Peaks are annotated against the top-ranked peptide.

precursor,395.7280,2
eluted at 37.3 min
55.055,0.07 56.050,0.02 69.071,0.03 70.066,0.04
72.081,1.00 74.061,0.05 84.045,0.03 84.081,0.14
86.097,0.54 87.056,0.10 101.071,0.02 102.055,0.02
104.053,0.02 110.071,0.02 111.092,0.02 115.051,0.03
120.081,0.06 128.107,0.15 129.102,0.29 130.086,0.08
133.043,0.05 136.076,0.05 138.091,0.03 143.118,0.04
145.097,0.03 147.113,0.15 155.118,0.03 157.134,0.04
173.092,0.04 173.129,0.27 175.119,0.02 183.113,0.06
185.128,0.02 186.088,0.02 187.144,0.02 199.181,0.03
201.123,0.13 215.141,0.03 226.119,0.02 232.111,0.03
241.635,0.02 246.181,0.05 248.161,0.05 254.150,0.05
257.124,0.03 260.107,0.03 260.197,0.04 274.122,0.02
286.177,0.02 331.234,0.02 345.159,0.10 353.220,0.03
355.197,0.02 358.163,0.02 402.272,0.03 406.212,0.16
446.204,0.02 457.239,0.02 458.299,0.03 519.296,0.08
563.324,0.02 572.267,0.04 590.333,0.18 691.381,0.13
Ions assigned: imm. V at 72.081, imm. T at 74.061, imm. K-NH3 at 84.081, imm. L/I at 86.097, y1-H2O+ at 129.102, y1-NH3+ at 130.086, imm. C(cam) at 133.043, internal TA-CO at 145.097, y1+ at 147.113, internal AI-CO at 157.134, internal TA at 173.092, a2+ at 173.129, b2-H2O+ at 183.113, internal AI at 185.128, b2+ at 201.123, internal C(cam)V-CO at 232.111, y2+ at 246.181, b3-H2O+ at 254.150, internal C(cam)V at 260.107, internal IC(cam) at 274.122, internal TAI at 286.177, internal AIC(cam) at 345.159, y3+ at 406.212, internal TAIC(cam) at 446.204, y4+ at 519.296, y5+ at 590.333, y6+ at 691.381
Best match: VTAIC(cam)VK - 99%
PTMs: carbamidomethylation on C5; Molecular formula: C34H63N9O10S; Monoisotopic mass: 789.4419 Da; Share of listed intensity explained: 75%; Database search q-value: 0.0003; From protein: Methylmalonyl-CoA decarboxylase, gamma subunit (mmdC, D8DWA6); Organism: Segatella baroniae; Order taken from the database: none
Likely interfering peptide: GGDKVDVNAAIK, 3+, precursor 396.22. Ions: b2+ at 115.051, y2+ at 260.197, y3+ at 331.234, y4+ at 402.272, b5+ at 457.239, b6+ at 572.267

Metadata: The biological material was derived from Segatella baroniae B14. Peptides were produced with trypsin as the protease. Instrument = Q Exactive HF; fragmentation = HCD.